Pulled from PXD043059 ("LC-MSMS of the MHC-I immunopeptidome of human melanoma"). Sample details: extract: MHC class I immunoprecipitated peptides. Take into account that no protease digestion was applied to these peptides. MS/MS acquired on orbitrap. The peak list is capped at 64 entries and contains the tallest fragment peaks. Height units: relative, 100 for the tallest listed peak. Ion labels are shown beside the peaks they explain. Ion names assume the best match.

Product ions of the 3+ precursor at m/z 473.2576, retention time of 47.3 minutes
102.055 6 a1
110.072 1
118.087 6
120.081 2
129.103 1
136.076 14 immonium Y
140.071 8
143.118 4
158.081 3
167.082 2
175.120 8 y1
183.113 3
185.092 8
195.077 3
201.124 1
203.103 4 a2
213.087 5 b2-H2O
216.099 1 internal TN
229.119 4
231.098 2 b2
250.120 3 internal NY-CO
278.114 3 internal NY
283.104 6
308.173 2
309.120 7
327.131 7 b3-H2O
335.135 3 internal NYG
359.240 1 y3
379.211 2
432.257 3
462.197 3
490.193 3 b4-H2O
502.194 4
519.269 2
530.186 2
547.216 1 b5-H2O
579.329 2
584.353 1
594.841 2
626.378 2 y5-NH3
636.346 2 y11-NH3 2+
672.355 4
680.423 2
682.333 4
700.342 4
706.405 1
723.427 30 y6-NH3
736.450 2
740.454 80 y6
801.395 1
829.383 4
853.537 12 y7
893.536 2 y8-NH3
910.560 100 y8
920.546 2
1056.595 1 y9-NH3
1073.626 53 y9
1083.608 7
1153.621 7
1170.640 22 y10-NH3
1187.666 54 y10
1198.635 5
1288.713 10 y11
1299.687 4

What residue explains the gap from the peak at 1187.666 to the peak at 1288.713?
With a residue mass of 101.048, threonine (T) matches the gap of 101.047.

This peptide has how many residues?
The peptide is 12 residues long.

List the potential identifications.
ETNYGIPQRALR 99%

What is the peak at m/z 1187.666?
m/z 1187.666, ion y10, the last 10 residues (NYGIPQRALR), charge 1+.

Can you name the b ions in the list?
b2.

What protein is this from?
Small ribosomal subunit protein RACK1 (RACK1, P63244), residues 49 to 60.